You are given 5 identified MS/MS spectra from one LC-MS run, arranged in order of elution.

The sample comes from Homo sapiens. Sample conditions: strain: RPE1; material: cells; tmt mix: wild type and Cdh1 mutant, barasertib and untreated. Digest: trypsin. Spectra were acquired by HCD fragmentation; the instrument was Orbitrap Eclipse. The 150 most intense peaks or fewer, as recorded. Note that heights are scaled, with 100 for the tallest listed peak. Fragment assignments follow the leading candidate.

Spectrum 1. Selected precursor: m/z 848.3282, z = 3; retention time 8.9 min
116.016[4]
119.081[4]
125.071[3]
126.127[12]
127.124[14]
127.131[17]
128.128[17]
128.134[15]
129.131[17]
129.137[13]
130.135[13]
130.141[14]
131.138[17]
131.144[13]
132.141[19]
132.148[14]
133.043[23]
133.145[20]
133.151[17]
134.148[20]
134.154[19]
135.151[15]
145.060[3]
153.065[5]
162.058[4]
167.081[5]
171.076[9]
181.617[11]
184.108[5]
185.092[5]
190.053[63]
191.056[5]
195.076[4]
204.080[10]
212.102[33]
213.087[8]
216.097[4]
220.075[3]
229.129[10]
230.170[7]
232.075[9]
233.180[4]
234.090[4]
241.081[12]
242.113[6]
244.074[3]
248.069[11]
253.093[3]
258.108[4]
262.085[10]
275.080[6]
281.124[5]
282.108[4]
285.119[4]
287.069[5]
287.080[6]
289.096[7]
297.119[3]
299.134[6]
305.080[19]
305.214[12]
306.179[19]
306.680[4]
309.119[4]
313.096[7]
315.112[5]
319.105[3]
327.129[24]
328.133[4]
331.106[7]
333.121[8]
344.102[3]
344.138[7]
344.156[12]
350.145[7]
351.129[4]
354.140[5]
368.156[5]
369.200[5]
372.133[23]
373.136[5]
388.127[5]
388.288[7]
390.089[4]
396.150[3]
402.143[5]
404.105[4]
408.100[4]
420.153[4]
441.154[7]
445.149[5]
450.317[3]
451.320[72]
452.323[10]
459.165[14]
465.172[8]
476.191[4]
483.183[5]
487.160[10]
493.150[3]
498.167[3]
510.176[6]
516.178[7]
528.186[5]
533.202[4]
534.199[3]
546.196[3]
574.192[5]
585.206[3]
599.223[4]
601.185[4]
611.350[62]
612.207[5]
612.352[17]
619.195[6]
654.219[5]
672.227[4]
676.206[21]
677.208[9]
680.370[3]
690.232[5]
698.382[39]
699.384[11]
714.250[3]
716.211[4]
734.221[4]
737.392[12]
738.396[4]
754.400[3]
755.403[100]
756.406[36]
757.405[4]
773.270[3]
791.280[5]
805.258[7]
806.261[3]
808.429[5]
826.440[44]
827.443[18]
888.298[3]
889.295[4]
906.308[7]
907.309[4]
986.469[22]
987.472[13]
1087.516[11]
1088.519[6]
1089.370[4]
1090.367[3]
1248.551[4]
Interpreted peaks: 451.320 (y1) | 611.350 (y2) | 306.179 (y2^2+) | 698.382 (y3) | 755.403 (y4) | 826.440 (y5) | 986.469 (y6) | 1087.516 (y7) | 190.053 (b1) | 305.080 (b2) | 516.178 (b4) | 676.206 (b5) | 680.370 (y3-18) | 737.392 (y4-18) | 369.200 (y4-18^2+) | 808.429 (y5-18) | 241.081 (b2-64) | 287.069 (b2-18) | 498.167 (b4-18) | 612.207 (b5-64) | 162.058 (a1) | 145.060 (int. GS) | 184.108 (int. PN-28) | 185.092 (int. DP-28) | 204.080 (int. C[Carbamidomethyl]A-28) | 212.102 (int. PN) | 213.087 (int. DP) | 216.097 (int. TGG) | 220.075 (int. C[Carbamidomethyl]S-28) | 232.075 (int. C[Carbamidomethyl]A) | 234.090 (int. C[Carbamidomethyl]T-28) | 244.074 (int. C[Carbamidomethyl]T-18) | 248.069 (int. C[Carbamidomethyl]S) | 262.085 (int. C[Carbamidomethyl]T) | 275.080 (int. NC[Carbamidomethyl]) | 289.096 (int. C[Carbamidomethyl]AG) | 315.112 (int. C[Carbamidomethyl]AT-18) | 319.105 (int. SC[Carbamidomethyl]A) | 327.129 (int. DPN) | 333.121 (int. C[Carbamidomethyl]AT) | 372.133 (int. PNC[Carbamidomethyl]) | 390.089 (int. C[Carbamidomethyl]SC[Carbamidomethyl]-18) | 408.100 (int. C[Carbamidomethyl]SC[Carbamidomethyl]) | 420.153 (int. SC[Carbamidomethyl]AT) | 459.165 (int. PNC[Carbamidomethyl]S) | 487.160 (int. DPNC[Carbamidomethyl]) | 493.150 (int. C[Carbamidomethyl]TC[Carbamidomethyl]A) | 619.195 (int. PNC[Carbamidomethyl]SC[Carbamidomethyl]) | 690.232 (int. PNC[Carbamidomethyl]SC[Carbamidomethyl]A) | 133.043 (immonium C(cam)) | 305.214 (tag ion) | 126.127 (reporter) | 127.124 (reporter) | 127.131 (reporter) | 128.128 (reporter) | 128.134 (reporter) | 129.131 (reporter) | 129.137 (reporter) | 130.135 (reporter) | 130.141 (reporter) | 131.138 (reporter) | 131.144 (reporter) | 132.141 (reporter) | 132.148 (reporter) | 133.145 (reporter) | 133.151 (reporter) | 134.148 (reporter) | 134.154 (reporter) | 135.151 (reporter) | 191.056 (b1 isotope) | 306.680 (y2^2+ isotope) | 328.133 (int. DPN isotope) | 373.136 (int. PNC[Carbamidomethyl] isotope) | 452.323 (y1 isotope) | 612.352 (y2 isotope) | 677.208 (b5 isotope) | 699.384 (y3 isotope) | 738.396 (y4-18 isotope) | 756.406 (y4 isotope) | 757.405 (y4 2nd isotope) | 827.443 (y5 isotope) | 987.472 (y6 isotope) | 1088.519 (y7 isotope)
Peptide: [Acetyl]-M[Oxidation]DPNC[Carbamidomethyl]SC[Carbamidomethyl]ATGGSC[Carbamidomethyl]TC[Carbamidomethyl]AGSC[Carbamidomethyl]K[TMTpro]
How sure: 0.99
Other contenders: nothing close

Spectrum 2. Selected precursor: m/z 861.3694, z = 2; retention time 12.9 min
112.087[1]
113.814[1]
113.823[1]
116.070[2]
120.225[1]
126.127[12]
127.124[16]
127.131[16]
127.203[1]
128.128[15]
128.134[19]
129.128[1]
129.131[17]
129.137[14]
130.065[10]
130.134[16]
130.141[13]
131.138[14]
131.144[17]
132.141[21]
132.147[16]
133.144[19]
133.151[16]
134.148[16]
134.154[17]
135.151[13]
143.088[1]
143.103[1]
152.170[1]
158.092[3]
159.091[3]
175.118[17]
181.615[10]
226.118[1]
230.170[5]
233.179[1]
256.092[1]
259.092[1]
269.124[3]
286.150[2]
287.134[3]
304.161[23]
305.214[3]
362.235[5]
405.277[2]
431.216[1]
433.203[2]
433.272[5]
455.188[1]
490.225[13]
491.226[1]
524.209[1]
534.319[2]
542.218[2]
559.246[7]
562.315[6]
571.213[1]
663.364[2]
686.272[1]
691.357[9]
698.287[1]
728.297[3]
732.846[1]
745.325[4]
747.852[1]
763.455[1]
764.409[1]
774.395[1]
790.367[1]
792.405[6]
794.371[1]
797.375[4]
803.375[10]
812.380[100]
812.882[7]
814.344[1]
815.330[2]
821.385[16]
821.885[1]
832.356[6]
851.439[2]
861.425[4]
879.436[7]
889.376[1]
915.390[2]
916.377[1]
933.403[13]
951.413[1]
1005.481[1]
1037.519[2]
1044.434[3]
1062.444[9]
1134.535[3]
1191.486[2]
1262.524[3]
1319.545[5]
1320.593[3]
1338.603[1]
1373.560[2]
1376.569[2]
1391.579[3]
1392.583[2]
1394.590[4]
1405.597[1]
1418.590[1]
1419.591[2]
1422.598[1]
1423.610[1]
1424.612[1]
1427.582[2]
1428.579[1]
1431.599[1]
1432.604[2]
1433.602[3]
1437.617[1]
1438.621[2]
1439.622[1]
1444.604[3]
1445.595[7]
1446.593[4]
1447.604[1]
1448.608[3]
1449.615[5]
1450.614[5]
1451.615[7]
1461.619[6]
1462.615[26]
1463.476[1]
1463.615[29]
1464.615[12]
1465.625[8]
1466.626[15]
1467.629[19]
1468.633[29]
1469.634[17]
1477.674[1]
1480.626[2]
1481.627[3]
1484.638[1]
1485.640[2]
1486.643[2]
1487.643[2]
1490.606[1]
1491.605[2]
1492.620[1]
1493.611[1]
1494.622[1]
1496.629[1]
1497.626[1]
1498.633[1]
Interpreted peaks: 175.118 (y1) | 304.161 (y2) | 433.203 (y3) | 490.225 (y4) | 362.235 (b1) | 433.272 (b2) | 562.315 (b3) | 691.357 (b4) | 792.405 (b5) | 879.436 (b6) | 158.092 (y1-17) | 286.150 (y2-18) | 287.134 (y2-17) | 559.246 (y5-98) | 745.325 (y6-98) | 832.356 (y7-98) | 933.403 (y8-98) | 1062.444 (y9-98) | 1191.486 (y10-98) | 1262.524 (y11-98) | 774.395 (b5-18) | 1134.535 (b8-98) | 1320.593 (b10-98) | 405.277 (a2) | 534.319 (a3) | 663.364 (a4) | 764.409 (a5) | 851.439 (a6) | 812.380 (precursor-98^2+) | 259.092 (int. EE) | 112.087 (immonium R-17) | 159.091 (immonium W) | 305.214 (tag ion) | 126.127 (reporter) | 127.124 (reporter) | 127.131 (reporter) | 128.128 (reporter) | 128.134 (reporter) | 129.128 (reporter) | 129.131 (reporter) | 129.137 (reporter) | 130.134 (reporter) | 130.141 (reporter) | 131.138 (reporter) | 131.144 (reporter) | 132.141 (reporter) | 132.147 (reporter) | 133.144 (reporter) | 133.151 (reporter) | 134.148 (reporter) | 134.154 (reporter) | 135.151 (reporter) | 491.226 (y4 isotope) | 812.882 (precursor-98^2+ isotope)
Peptide: [TMTpro]-GAEETSWS[Phospho]GEER
How sure: 0.99
Other contenders: nothing close

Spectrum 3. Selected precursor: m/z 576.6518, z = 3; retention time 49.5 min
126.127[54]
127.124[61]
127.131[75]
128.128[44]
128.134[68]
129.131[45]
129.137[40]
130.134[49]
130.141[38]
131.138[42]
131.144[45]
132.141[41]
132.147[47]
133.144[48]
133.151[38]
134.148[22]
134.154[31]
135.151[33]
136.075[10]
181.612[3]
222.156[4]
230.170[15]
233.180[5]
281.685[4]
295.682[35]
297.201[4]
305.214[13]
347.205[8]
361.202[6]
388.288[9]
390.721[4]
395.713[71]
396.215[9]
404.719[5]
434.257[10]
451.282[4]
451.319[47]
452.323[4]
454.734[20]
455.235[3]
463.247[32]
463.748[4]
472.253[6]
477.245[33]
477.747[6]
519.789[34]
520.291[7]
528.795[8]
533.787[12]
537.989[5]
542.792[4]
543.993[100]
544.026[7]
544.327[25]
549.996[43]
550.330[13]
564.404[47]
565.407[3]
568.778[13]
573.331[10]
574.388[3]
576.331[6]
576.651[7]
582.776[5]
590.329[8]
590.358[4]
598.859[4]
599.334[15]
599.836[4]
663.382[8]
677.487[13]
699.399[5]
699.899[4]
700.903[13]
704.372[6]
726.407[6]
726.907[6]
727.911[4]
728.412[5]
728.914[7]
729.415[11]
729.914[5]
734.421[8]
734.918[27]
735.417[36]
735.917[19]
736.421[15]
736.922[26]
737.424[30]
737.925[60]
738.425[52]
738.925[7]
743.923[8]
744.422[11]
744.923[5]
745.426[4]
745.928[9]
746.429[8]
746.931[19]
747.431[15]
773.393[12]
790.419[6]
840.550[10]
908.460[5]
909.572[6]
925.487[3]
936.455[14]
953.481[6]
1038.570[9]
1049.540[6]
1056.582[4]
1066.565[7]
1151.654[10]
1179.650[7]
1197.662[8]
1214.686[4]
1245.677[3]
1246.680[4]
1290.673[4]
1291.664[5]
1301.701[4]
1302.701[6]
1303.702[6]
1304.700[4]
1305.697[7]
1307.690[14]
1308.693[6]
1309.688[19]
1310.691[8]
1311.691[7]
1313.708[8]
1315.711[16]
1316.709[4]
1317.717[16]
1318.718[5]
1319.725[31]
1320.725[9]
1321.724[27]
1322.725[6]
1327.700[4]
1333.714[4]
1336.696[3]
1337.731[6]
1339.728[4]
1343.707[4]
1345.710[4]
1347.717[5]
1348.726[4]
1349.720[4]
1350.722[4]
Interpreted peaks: 451.319 (y1) | 564.404 (y2) | 677.487 (y3) | 840.550 (y4) | 434.257 (b1) | 590.358 (b2) | 295.682 (b2^2+) | 361.202 (b3^2+) | 582.776 (b6^2+) | 909.572 (y5-98) | 598.859 (y7-98^2+) | 573.331 (b2-17) | 704.372 (b3-17) | 790.419 (b4-98) | 395.713 (b4-98^2+) | 953.481 (b5-98) | 477.245 (b5-98^2+) | 1066.565 (b6-98) | 533.787 (b6-98^2+) | 1179.650 (b7-98) | 590.329 (b7-98^2+) | 543.993 (precursor-98^3+) | 576.651 (precursor^3+) | 136.075 (immonium Y) | 305.214 (tag ion) | 126.127 (reporter) | 127.124 (reporter) | 127.131 (reporter) | 128.128 (reporter) | 128.134 (reporter) | 129.131 (reporter) | 129.137 (reporter) | 130.134 (reporter) | 130.141 (reporter) | 131.138 (reporter) | 131.144 (reporter) | 132.141 (reporter) | 132.147 (reporter) | 133.144 (reporter) | 133.151 (reporter) | 134.148 (reporter) | 134.154 (reporter) | 135.151 (reporter) | 396.215 (b4-98^2+ isotope) | 452.323 (y1 isotope) | 477.747 (b5-98^2+ isotope) | 544.327 (precursor-98^3+ isotope) | 565.407 (y2 isotope)
Peptide: [TMTpro]-ERMS[Phospho]YILK[TMTpro]
How sure: 0.99
Other contenders: nothing close

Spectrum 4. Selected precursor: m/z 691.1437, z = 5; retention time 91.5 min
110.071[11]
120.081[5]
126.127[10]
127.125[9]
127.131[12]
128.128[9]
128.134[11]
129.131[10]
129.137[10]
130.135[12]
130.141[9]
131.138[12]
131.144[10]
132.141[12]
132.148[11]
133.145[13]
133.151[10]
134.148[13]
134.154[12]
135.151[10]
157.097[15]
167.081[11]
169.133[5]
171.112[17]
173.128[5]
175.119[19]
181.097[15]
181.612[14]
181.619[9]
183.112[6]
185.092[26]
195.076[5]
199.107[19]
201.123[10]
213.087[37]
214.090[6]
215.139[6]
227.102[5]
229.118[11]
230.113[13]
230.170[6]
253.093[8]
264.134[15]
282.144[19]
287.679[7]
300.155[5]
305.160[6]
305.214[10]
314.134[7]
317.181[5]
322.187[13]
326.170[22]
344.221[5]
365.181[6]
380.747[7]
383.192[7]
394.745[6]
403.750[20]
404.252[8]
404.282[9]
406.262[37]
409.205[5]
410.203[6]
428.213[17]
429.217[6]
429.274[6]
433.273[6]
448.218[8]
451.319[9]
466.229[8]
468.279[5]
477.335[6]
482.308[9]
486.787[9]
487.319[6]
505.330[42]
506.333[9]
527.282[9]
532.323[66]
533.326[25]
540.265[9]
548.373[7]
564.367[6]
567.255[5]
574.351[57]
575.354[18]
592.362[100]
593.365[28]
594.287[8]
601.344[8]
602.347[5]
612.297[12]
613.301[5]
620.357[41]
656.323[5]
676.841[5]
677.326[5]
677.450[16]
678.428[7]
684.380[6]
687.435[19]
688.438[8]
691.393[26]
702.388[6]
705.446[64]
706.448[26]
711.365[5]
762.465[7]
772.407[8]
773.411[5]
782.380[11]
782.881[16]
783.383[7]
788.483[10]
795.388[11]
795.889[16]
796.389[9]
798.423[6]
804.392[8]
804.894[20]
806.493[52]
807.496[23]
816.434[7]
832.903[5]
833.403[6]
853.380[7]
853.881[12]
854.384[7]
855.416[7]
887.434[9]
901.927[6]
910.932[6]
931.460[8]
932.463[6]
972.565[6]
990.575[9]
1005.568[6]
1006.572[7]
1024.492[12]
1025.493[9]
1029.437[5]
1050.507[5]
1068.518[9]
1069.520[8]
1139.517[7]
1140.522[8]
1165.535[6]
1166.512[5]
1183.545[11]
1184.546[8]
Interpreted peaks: 175.119 (y1) | 322.187 (y2) | 532.323 (y4) | 1029.437 (y8) | 853.380 (y14^2+) | 406.262 (b1) | 505.330 (b2) | 592.362 (b3) | 705.446 (b4) | 806.493 (b5) | 990.575 (b7) | 305.160 (y2-17) | 601.344 (y5-98) | 702.388 (y6-98) | 816.434 (y7-98) | 931.460 (y8-98) | 1068.518 (y9-98) | 1183.545 (y10-98) | 804.392 (y14-98^2+) | 487.319 (b2-18) | 574.351 (b3-18) | 687.435 (b4-18) | 788.483 (b5-18) | 972.565 (b7-18) | 477.335 (a2) | 564.367 (a3) | 677.450 (a4) | 157.097 (int. PS-28) | 167.081 (int. PS-18) | 171.112 (int. TP-28) | 173.128 (int. SL-28) | 181.097 (int. TP-18) | 183.112 (int. SL-18) | 185.092 (int. PS) | 199.107 (int. TP) | 201.123 (int. SL) | 213.087 (int. PD) | 215.139 (int. LT) | 229.118 (int. VE) | 230.113 (int. TQ) | 253.093 (int. DH) | 264.134 (int. PSP-18) | 282.144 (int. PSP) | 300.155 (int. PTT) | 314.134 (int. TPD) | 326.170 (int. PDL) | 383.192 (int. TPSP) | 428.213 (int. PTTQ) | 527.282 (int. PTTQV) | 540.265 (int. PDLVD) | 612.297 (int. PSPTTQ) | 656.323 (int. PTTQVE) | 677.326 (int. PDLVDH) | 110.071 (immonium H) | 120.081 (immonium F) | 305.214 (tag ion) | 126.127 (reporter) | 127.125 (reporter) | 127.131 (reporter) | 128.128 (reporter) | 128.134 (reporter) | 129.131 (reporter) | 129.137 (reporter) | 130.135 (reporter) | 130.141 (reporter) | 131.138 (reporter) | 131.144 (reporter) | 132.141 (reporter) | 132.148 (reporter) | 133.145 (reporter) | 133.151 (reporter) | 134.148 (reporter) | 134.154 (reporter) | 135.151 (reporter) | 214.090 (int. PD isotope) | 429.217 (int. PTTQ isotope) | 506.333 (b2 isotope) | 533.326 (y4 isotope) | 575.354 (b3-18 isotope) | 593.365 (b3 isotope) | 602.347 (y5-98 isotope) | 613.301 (int. PSPTTQ isotope) | 688.438 (b4-18 isotope) | 706.448 (b4 isotope) | 807.496 (b5 isotope) | 853.881 (y14^2+ isotope) | 854.384 (y14^2+ 2nd isotope) | 932.463 (y8-98 isotope) | 1069.520 (y9-98 isotope) | 1184.546 (y10-98 isotope)
Peptide: [TMTpro]-TVSLTPSPTTQVETPDLVDHDNTS[Phospho]PLFR
How sure: 0.95
Other contenders: nothing close

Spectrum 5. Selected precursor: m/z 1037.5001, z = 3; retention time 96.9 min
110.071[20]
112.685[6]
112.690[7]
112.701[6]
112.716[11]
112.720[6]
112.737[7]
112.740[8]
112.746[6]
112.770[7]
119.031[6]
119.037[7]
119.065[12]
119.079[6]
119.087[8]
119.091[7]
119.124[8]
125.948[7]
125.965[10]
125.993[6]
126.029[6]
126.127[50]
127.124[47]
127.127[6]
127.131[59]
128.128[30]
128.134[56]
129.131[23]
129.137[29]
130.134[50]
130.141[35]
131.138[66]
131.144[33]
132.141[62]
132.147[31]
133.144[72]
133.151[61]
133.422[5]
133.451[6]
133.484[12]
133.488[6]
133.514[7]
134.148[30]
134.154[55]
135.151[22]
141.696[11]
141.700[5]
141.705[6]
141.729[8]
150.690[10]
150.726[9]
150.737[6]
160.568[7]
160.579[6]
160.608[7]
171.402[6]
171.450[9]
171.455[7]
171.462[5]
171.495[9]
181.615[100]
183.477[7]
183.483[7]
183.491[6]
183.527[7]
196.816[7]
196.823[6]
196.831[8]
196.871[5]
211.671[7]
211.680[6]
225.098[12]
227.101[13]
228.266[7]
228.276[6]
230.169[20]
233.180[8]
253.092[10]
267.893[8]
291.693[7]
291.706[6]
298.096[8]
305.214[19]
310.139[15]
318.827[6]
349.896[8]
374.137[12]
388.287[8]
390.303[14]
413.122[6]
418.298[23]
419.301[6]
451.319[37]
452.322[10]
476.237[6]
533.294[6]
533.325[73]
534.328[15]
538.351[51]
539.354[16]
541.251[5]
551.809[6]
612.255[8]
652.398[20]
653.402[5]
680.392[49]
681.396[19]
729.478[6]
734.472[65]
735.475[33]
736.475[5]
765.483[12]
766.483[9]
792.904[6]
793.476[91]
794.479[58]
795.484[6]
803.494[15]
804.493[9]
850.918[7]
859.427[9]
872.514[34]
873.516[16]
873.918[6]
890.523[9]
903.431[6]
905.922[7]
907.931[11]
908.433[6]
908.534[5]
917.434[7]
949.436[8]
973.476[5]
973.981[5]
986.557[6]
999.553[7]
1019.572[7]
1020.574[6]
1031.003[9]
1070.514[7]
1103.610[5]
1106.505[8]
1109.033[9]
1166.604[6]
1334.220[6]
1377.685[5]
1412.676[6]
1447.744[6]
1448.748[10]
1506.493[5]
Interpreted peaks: 451.319 (y1) | 538.351 (y2) | 734.472 (y4) | 418.298 (b1) | 533.325 (b2) | 680.392 (b3) | 793.476 (b4) | 890.523 (b5) | 1019.572 (b6) | 1166.604 (b7) | 803.494 (y5-98) | 872.514 (b5-18) | 1447.744 (b10-64) | 390.303 (a1) | 652.398 (a3) | 765.483 (a4) | 225.098 (int. DH-28) | 227.101 (int. PE) | 253.092 (int. DH) | 298.096 (int. HC[Carbamidomethyl]) | 374.137 (int. PEM[Oxidation]) | 413.122 (int. DHC[Carbamidomethyl]) | 110.071 (immonium H) | 305.214 (tag ion) | 126.127 (reporter) | 127.124 (reporter) | 127.127 (reporter) | 127.131 (reporter) | 128.128 (reporter) | 128.134 (reporter) | 129.131 (reporter) | 129.137 (reporter) | 130.134 (reporter) | 130.141 (reporter) | 131.138 (reporter) | 131.144 (reporter) | 132.141 (reporter) | 132.147 (reporter) | 133.144 (reporter) | 133.151 (reporter) | 134.148 (reporter) | 134.154 (reporter) | 135.151 (reporter) | 419.301 (b1 isotope) | 452.322 (y1 isotope) | 534.328 (b2 isotope) | 539.354 (y2 isotope) | 653.402 (a3 isotope) | 681.396 (b3 isotope) | 735.475 (y4 isotope) | 736.475 (y4 2nd isotope) | 766.483 (a4 isotope) | 794.479 (b4 isotope) | 795.484 (b4 2nd isotope) | 804.493 (y5-98 isotope) | 873.516 (b5-18 isotope) | 1020.574 (b6 isotope) | 1448.748 (b10-64 isotope)
Peptide: [TMTpro]-LDFLPEM[Oxidation]MVDHC[Carbamidomethyl]SLNSS[Phospho]PVSK[TMTpro]
How sure: 0.90
Other contenders: nothing close